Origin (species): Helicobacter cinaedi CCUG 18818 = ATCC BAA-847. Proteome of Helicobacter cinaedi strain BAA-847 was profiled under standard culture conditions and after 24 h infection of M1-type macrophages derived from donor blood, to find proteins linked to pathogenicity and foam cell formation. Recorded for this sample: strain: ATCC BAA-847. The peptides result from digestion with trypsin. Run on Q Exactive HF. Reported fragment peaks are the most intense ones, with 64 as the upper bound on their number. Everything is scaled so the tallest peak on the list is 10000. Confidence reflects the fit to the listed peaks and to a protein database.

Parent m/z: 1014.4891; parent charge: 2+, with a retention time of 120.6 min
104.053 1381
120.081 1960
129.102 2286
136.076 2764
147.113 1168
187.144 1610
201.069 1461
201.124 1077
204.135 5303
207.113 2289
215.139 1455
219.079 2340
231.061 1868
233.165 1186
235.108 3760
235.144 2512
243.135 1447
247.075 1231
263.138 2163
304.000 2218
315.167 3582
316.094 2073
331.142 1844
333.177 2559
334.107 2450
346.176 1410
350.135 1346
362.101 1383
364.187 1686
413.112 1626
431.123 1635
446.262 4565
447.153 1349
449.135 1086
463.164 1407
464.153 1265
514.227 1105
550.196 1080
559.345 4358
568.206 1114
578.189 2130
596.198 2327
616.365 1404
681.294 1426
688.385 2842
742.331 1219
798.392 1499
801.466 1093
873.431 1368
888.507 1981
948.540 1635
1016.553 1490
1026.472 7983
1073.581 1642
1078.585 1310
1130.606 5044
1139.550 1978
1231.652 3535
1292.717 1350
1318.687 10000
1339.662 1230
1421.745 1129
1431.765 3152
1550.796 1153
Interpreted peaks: {"immonium M": 104.053, "immonium F": 120.081, "y1-H2O": 129.102, "y1": 147.113, "b3": 331.142, "y3-NH3": 364.187, "y7": 798.392, "y9": 1026.472, "y10": 1139.550, "y12": 1339.662}
Peptide: IGC[Carbamidomethyl]LNMSLIPMLC[Carbamidomethyl]GSSFK, 90%
Modified residues: carbamidomethylation on C3 and carbamidomethylation on C13
Calculated mass: 2026.9712 Da
Error: -3.7 ppm
Intensity explained: 16%
Bond coverage: 6 of 17
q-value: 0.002
Source protein: Elongation factor G (fusA, A0AAI8MNR2)
Position in protein: 247-264
Species: Helicobacter cinaedi
Stretches of unproven order: I1-C3, L4-M6, S7-L8, P10-M11, L12-F17
Likely interfering peptide: YVTLEETLEGFKGILEGK, charge 2, m/z 1013.54; its peaks: y2 204.135, b2 263.138, y3 333.177, y4 446.262, y5 559.345, y6 616.365